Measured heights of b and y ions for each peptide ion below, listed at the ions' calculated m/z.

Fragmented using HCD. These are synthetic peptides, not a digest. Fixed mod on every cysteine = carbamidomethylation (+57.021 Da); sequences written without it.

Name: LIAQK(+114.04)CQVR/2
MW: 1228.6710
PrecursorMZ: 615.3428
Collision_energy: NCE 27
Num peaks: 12
175.119 33 y(1)
227.175 35 b(2)
298.213 10 b(3)
402.711 7 y(5)²⁺
466.740 10 y(6)²⁺
502.259 85 y(7)²⁺
562.277 26 y(4)
804.414 33 y(5)
932.473 26 y(6)
956.498 5 b(7)
1003.510 100 y(7)
1055.567 7 b(8)

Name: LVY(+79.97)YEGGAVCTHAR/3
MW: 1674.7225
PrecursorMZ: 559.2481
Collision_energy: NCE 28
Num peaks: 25
175.119 19 y(1)
213.160 28 b(2)
246.156 6 y(2)
322.650 19 y(5)²⁺
372.185 15 y(6)²⁺
383.215 20 y(3)
407.703 3 y(7)²⁺
436.214 5 y(8)²⁺
456.189 29 b(3)
464.725 23 y(9)²⁺
484.263 34 y(4)
529.246 19 y(10)²⁺
610.777 27 y(11)²⁺
619.253 6 b(4)
644.293 100 y(5)
732.292 68 y(12)²⁺
743.362 31 y(6)
748.295 4 b(5)
781.827 17 y(13)²⁺
814.399 11 y(7)
862.338 18 b(7)
871.420 12 y(8)
928.442 33 y(9)
933.375 20 b(8)
1057.484 13 y(10)

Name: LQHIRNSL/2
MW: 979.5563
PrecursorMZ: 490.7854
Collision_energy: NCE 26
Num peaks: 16
110.071 4 imm(H)
132.102 1 y(1)
219.134 3 y(2)
242.150 28 b(2)
370.214 83 y(6)²⁺
379.209 18 b(3)
381.722 6 b(6)²⁺
425.238 28 b(7)²⁺
434.243 21 y(7)²⁺
489.278 19 y(4)
492.293 5 b(4)
602.362 26 y(5)
648.394 4 b(5)
739.421 100 y(6)
762.437 2 b(6)
867.480 6 y(7)

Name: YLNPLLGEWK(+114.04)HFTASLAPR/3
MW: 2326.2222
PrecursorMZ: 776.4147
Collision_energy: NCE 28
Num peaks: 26
175.119 1 y(1)
272.172 2 y(2)
277.155 22 b(2)
343.209 2 y(3)
391.198 17 b(3)
488.250 1 b(4)
500.272 2 y(9)²⁺
543.325 3 y(5)
601.334 3 b(5)
614.362 4 y(6)
621.341 2 y(10)²⁺
714.381 8 y(11)²⁺
715.410 8 y(7)
778.902 3 y(12)²⁺
807.413 45 y(13)²⁺
857.441 2 b(13)²⁺
862.478 8 y(8)
863.955 32 y(14)²⁺
900.483 1 b(8)
920.497 8 y(15)²⁺
969.023 100 y(16)²⁺
999.537 7 y(9)
1026.045 38 y(17)²⁺
1082.587 3 y(18)²⁺
1241.675 2 y(10)
1427.754 2 y(11)

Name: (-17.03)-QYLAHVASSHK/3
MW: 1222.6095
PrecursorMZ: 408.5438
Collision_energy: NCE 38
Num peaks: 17
147.113 37 y(1)
229.622 2 y(4)²⁺
275.103 9 b(2)
284.172 61 y(2)
371.204 29 y(3)
383.204 54 y(7)²⁺
383.698 21 b(7)²⁺
388.187 7 b(3)
418.722 17 y(8)²⁺
458.236 42 y(4)
475.264 4 y(9)²⁺
529.273 98 y(5)
596.283 12 b(5)
628.341 100 y(6)
765.400 7 y(7)
766.388 2 b(7)
836.437 2 y(8)